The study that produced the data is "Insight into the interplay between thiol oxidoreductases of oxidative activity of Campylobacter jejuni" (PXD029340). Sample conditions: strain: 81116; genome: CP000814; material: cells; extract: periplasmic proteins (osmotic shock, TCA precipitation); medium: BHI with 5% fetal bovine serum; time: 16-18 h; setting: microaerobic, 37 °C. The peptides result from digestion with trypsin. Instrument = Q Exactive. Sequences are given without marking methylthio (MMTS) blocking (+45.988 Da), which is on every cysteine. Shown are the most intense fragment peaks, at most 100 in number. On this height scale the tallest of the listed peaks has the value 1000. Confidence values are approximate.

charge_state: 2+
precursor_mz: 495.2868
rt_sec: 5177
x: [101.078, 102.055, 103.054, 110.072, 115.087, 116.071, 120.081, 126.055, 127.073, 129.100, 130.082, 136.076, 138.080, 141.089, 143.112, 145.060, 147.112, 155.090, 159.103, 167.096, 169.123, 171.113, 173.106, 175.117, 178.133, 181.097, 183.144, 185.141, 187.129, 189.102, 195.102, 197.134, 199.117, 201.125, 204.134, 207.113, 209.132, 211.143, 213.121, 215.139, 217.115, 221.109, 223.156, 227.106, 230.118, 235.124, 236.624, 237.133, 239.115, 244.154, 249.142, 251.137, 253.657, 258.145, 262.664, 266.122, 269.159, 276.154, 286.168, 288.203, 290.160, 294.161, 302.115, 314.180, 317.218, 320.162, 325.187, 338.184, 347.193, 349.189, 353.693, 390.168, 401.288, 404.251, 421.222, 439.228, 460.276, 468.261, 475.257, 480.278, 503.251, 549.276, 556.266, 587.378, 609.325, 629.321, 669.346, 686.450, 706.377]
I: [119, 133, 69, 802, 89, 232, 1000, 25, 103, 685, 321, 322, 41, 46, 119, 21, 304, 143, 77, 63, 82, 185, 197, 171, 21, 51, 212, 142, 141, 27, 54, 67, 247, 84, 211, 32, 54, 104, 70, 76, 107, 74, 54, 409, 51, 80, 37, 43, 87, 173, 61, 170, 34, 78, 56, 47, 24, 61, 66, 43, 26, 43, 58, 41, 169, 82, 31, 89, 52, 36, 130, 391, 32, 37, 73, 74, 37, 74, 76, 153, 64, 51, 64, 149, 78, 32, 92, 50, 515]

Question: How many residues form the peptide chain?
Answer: Its length is 9 residues.

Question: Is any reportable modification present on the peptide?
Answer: The answer is no.

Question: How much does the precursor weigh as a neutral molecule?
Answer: 988.559 Da, i.e. (m/z − 1.00728) × 2.

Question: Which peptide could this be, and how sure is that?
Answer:
- LGIPEYLGK [confident, 99%]

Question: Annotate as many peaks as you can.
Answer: 102.055 [imm E] | 136.076 [imm Y] | 147.112 [y1] | 171.113 [b2] | 204.134 [y2] | 317.218 [y3] | 353.693 [y6++] | 480.278 [y4] | 609.325 [y5] | 706.377 [y6]

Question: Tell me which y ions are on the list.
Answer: y1, y2, y3, y4, y5 and y6.

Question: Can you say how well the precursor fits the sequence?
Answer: The error is -0.3 ppm relative to the theoretical m/z of 495.2869.

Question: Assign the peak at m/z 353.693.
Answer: At m/z 353.693: y6++, corresponding to the last 6 residues (PEYLGK), charge 2+.